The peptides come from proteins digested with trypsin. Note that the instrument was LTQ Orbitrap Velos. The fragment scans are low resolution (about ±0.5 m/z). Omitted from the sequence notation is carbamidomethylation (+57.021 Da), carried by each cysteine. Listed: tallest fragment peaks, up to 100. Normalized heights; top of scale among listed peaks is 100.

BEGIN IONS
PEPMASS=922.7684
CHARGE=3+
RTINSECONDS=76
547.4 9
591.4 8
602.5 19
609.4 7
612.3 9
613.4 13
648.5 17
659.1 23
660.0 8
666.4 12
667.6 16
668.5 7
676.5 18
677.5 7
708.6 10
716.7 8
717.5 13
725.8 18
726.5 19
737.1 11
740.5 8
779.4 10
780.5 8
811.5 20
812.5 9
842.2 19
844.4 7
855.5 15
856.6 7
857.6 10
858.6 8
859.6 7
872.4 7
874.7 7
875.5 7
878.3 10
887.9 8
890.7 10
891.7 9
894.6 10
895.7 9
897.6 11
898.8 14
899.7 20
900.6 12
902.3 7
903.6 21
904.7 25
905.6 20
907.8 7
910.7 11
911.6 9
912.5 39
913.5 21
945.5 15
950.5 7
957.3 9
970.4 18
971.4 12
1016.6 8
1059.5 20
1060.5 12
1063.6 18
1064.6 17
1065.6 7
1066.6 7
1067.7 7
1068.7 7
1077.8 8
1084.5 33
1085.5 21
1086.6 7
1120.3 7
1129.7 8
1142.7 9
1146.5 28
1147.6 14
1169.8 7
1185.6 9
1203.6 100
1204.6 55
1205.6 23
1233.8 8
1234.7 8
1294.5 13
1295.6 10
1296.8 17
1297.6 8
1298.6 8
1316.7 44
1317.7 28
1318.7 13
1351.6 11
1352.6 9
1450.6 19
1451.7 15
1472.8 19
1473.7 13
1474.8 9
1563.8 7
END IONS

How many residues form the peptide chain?
Number of residues: 23.

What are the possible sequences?
YRYEQDDNPLGVIGSFTYTEKDR
Confidence: very strong
Lower-ranked matches: -

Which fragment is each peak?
{"912.5": "y7", "1059.5": "y8 +F", "1146.5": "y9 +S", "1203.6": "y10 +G", "1316.7": "y11 +I", "659.1": "y11(2+)", "708.6": "y12(2+) +V", "1472.8": "y13 +G", "737.1": "y13(2+)", "842.2": "y15(2+) +PL", "1142.7": "y20(2+)", "612.3": "b4", "740.5": "b5 +Q", "855.5": "b6 +D", "970.4": "b7 +D", "1084.5": "b8 +N", "591.4": "b9(2+) +P", "1351.6": "b11 +LG", "1450.6": "b12 +V", "725.8": "b12(2+)", "1563.8": "b13 +I", "1296.8": "b22(2+)", "1185.6": "y10-H2O", "676.5": "b11(2+) or y18(3+)", "856.6": "b6 M+1", "913.5": "y7 M+1", "971.4": "b7 M+1", "1060.5": "y8 M+1", "1085.5": "b8 M+1", "1147.6": "y9 M+1", "1204.6": "y10 M+1", "1317.7": "y11 M+1", "1352.6": "b11 M+1", "1451.7": "b12 M+1", "1473.7": "y13 M+1"}

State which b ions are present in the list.
b4, b5, b6, b7, b8, b9, b11, b12, b13 and b22.